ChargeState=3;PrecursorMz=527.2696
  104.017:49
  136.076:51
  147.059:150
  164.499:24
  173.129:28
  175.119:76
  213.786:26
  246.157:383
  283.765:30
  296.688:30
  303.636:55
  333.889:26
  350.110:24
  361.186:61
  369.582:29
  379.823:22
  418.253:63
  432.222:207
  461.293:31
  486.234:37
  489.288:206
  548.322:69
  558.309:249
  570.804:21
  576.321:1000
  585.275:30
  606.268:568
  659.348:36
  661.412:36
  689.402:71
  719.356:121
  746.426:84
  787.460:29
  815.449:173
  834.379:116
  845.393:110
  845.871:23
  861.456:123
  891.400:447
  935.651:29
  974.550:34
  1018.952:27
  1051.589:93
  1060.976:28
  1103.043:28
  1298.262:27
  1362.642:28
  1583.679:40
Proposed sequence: [TMT6plex]-TSASIGS[Formyl]LC[Propionamide]ADAR
Reliability: probable, 90%
Elemental formula: C61[13C]4H111N18[15N]O24S; Monoisotopic mass: 1578.7875 Da; Share of listed intensity explained: 76%; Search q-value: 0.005; Protein's organism: Mus musculus; Stretches of unproven order: T1-S2
Ions assigned: y1 = 175.119, y2 = 246.157, y5²⁺ = 303.636, y3 = 361.186, b2 = 418.253, y4 = 432.222, a3 = 461.293, b3 = 489.288, a4 = 548.322, b4-H2O = 558.309, b4 = 576.321, y5 = 606.268, a5 = 661.412, b5 = 689.402, y6 = 719.356, b6 = 746.426, y7 = 834.379, b7 = 861.456, y8 = 891.400

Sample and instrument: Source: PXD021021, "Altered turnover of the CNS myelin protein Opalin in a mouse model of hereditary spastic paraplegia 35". Sample organism: Mus musculus. Recorded for this sample: material: brain myelin; mixed conditions: wild type and FA2H knockout at 6, 13 and 17 months. Cleaved with trypsin. Instrument: LTQ Orbitrap Velos. Fragments with a clear isotope pattern were recalculated as singly charged ions.